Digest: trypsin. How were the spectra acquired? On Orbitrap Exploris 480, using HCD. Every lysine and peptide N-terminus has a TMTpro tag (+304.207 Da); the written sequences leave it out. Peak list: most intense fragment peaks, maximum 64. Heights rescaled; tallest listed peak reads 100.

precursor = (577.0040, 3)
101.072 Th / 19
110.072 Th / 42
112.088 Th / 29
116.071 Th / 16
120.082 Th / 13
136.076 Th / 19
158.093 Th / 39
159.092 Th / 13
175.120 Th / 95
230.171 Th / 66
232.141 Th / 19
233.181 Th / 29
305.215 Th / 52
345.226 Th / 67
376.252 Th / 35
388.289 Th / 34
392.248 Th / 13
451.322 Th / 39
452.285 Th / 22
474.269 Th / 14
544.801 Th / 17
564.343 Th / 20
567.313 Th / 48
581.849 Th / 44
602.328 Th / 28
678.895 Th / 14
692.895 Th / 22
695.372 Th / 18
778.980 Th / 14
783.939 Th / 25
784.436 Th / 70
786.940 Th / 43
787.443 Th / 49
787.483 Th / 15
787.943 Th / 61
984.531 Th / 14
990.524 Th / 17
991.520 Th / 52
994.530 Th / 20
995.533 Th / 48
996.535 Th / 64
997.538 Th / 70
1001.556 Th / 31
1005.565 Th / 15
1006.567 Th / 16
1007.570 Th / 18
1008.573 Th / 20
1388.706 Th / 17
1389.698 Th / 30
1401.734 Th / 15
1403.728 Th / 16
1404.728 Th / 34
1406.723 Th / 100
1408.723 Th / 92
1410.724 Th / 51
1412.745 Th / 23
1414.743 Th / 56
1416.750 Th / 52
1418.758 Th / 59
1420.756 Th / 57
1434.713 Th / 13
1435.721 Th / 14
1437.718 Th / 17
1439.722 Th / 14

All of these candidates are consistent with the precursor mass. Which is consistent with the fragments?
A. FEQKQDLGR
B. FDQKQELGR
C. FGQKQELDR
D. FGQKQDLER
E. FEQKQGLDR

Answer: B

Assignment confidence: 0.99
Ion assignments: 101.072 (immonium Q), 112.088 (immonium R-17), 120.082 (immonium F), 158.093 (y1-17), 175.120 (y1), 232.141 (y2), 305.215 (intact tag), 345.226 (y3), 452.285 (b1), 474.269 (y4), 564.343 (b4^2+), 567.313 (b2), 581.849 (y7^2+), 602.328 (y5), 692.895 (b6^2+), 695.372 (b3)